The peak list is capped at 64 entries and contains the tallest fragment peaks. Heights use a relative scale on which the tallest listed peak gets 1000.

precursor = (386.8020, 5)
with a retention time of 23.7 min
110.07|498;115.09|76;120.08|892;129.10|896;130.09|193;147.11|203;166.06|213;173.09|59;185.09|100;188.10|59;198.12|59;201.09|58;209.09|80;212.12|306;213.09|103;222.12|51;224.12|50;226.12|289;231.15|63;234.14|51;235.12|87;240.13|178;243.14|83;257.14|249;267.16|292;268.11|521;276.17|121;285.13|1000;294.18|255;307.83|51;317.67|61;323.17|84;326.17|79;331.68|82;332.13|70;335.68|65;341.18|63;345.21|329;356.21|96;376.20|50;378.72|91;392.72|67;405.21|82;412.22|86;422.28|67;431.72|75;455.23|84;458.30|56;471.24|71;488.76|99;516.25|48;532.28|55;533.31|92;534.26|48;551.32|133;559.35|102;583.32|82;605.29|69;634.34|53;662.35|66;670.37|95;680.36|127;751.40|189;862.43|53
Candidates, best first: {"FHPDKNKSPQAEEKFK": "secure"}
Modified residues: none; Formula: C87H132N24O26; Monoisotopic mass: 1928.9745 Da; Precursor error: -0.4 ppm; Matched intensity: 69%; From protein: DnaJ homolog subfamily B member 4 (DNAJB4, Q9UDY4); Location: 31-46
Peak annotations: 285.13 = b2 | 129.10 = y1-H2O | 120.08 = immonium F | 110.07 = immonium H | 267.16 = y4-H2O 2+ | 226.12 = internal PQ | 294.18 = y2 | 257.14 = a2 | 147.11 = y1 | 130.09 = y1-NH3 | 751.40 = y6 | 551.32 = y4 | 680.36 = y5 | 276.17 = y2-H2O | 213.09 = internal PD | 185.09 = internal SP | 488.76 = y8 2+ | 533.31 = y4-H2O | 235.12 = internal HP | 455.23 = internal PDKN | 243.14 = internal KN | 405.21 = internal EKF | 583.32 = internal PDKNK | 331.68 = y5-H2O 2+ | 326.17 = y8 3+ | 431.72 = y7-NH3 2+ | 422.28 = y3 | 662.35 = y5-H2O | 341.18 = internal PDK | 173.09 = internal AE-CO | 198.12 = internal PQ-CO | 201.09 = internal AE | 532.28 = y9 2+ | 862.43 = y7-NH3 | 376.20 = y6 2+ | 534.26 = internal EEKF

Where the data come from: Sample source (organism): Homo sapiens. Digestion of the proteins employed trypsin. Fragmentation: HCD.